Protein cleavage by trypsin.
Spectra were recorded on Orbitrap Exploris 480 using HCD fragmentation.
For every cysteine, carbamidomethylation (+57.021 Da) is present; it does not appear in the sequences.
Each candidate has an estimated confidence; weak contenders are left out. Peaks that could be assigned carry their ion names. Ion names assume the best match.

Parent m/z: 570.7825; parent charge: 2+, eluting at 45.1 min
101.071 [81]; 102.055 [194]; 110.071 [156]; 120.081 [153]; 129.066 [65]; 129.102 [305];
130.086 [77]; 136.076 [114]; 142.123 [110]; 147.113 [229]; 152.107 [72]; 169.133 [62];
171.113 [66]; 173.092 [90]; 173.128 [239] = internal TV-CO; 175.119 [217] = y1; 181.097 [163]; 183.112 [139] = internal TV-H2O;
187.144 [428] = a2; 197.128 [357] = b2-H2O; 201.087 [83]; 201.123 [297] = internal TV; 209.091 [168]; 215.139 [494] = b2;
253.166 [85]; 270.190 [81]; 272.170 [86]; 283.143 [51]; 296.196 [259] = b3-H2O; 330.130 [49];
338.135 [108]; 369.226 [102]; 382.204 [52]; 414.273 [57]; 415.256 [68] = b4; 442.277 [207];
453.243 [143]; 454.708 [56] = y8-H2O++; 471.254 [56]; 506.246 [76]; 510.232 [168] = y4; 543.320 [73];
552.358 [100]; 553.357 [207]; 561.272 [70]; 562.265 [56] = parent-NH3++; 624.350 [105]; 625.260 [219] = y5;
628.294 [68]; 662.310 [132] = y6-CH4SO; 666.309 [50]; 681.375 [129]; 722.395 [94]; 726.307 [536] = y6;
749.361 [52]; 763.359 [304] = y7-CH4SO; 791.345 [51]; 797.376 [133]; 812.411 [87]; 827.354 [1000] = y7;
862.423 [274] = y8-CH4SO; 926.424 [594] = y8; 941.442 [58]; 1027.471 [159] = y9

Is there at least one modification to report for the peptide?
Yes, record oxidation on M8.

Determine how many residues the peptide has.
Residues: 10.

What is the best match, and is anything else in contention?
{"LTVTTDSM(+15.99)TR": "near certain, 99%"}

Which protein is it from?
D-3-phosphoglycerate dehydrogenase (RL3960, Q1MC81, Rhizobium johnstonii), residues 417 to 426.

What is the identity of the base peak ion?
Assignment for m/z 827.354: y7, i.e. the last 7 residues (TTDSMTR), charge 1+.

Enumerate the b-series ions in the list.
b2 and b4.

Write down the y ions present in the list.
y1, y4, y5, y6, y7, y8 and y9.